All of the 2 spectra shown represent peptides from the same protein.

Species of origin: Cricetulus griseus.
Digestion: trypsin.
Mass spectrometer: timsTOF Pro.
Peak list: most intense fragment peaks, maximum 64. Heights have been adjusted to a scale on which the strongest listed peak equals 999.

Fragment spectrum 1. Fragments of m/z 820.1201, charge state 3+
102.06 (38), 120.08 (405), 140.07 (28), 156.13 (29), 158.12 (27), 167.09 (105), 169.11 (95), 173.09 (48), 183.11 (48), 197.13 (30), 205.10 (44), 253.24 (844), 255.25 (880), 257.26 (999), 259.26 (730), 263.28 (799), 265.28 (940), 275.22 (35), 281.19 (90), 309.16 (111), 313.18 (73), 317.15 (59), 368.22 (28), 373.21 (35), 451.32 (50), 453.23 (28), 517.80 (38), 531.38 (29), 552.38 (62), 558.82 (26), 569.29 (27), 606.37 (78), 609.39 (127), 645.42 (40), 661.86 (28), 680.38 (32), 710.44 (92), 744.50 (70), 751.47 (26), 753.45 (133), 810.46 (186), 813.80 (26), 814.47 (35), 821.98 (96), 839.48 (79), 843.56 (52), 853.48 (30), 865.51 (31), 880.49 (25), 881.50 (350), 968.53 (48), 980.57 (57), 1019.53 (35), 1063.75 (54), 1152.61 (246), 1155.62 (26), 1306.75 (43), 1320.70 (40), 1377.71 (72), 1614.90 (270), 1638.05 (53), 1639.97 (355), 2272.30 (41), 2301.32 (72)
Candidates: {"(tmtpro)-SLTFGAVTGPAPSEETGTK(tmtpro)": 0.99}
Fragment matches:
| m/z | ion |
|---|---|
| 120.08 | Imm-F |
| 451.32 | y1 |
| 552.38 | y2 |
| 606.37 | b3 |
| 609.39 | y3 |
| 710.44 | y4 |
| 753.45 | b4 |
| 810.46 | b5 |
| 839.48 | y5 |
| 881.50 | b6 |
| 968.53 | y6 |
| 980.57 | b7 |
| 1152.61 | y8 |
| 1306.75 | b11 |
| 1320.70 | y10 |
| 1377.71 | y11 |

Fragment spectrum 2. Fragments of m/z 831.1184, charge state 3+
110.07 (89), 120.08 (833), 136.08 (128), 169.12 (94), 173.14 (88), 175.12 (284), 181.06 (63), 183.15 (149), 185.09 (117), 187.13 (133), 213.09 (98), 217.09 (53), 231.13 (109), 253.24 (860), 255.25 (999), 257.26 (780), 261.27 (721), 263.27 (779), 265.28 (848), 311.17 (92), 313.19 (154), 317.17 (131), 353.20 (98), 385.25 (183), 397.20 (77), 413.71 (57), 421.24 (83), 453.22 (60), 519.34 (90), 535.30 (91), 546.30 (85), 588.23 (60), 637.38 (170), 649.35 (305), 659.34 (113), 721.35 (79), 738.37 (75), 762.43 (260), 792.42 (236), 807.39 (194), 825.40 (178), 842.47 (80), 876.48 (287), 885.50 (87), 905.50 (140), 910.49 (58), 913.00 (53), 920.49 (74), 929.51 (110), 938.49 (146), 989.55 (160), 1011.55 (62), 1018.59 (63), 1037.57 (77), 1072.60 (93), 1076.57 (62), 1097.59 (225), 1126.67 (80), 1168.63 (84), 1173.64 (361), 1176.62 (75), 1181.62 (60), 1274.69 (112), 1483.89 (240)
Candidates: {"(tmtpro)-TENLNLTLDPFSENTIPLR": 0.99}
Fragment matches:
| m/z | ion |
|---|---|
| 120.08 | Imm-F |
| 175.12 | y1 |
| 385.25 | y3 |
| 535.30 | b2 |
| 649.35 | b3 |
| 762.43 | b4 |
| 842.47 | y7 |
| 876.48 | b5 |
| 913.00 | y16-H2O++ |
| 929.51 | y8 |
| 989.55 | b6 |
| 1072.60 | b7-H2O |
| 1076.57 | y9 |
| 1173.64 | y10 |

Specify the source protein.
Protein-glutamine gamma-glutamyltransferase 2 (Tgm2, G3GXZ0).

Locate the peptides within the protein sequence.
SLTFGAVTGPAPSEETGTK (56-74), TENLNLTLDPFSENTIPLR (526-544).

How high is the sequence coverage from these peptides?
The peptides include 38 of the 686 residues of the protein (6%).